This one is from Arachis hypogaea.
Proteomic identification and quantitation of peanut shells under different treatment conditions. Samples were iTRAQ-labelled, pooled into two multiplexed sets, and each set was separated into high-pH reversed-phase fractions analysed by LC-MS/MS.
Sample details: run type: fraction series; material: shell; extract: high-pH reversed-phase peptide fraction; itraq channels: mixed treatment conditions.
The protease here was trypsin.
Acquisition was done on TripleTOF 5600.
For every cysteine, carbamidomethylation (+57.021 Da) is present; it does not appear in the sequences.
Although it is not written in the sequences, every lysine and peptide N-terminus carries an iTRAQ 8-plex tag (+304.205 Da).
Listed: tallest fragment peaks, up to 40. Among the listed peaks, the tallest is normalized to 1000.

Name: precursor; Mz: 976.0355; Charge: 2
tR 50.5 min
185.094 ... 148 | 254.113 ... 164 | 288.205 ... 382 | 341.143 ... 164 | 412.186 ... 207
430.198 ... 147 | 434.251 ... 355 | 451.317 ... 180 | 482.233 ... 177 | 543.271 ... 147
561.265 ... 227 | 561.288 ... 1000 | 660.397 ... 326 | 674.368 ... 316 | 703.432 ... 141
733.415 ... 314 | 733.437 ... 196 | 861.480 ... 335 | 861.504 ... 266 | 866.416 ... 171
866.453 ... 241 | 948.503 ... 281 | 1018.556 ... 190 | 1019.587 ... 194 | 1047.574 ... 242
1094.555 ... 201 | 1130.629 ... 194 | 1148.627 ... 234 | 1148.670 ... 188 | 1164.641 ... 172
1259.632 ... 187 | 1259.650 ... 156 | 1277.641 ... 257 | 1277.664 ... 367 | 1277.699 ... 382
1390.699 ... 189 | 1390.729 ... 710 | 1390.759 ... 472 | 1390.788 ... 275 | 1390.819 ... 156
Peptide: EWLQSVTELPSSSAL - near certain
Modifications: only the fixed ones
Theoretical neutral mass: 1950.0253 Da
Precursor error: +16.0 ppm
Intensity explained: 43%
Bond coverage: 8 of 14
Observed mass: 1950.056 Da
Residues whose order the peaks leave open: W2-L3, P10-L15
Matched peaks:
ion	m/z
y6	561.288
y7	674.368
b1	434.251
b3	733.415
b4	861.480
b5	948.503
b6	1047.574
b7	1148.627
b8	1277.664
b9	1390.759
y6-H2O	543.271
b7-H2O	1130.629
b8-H2O	1259.650
int PS	185.094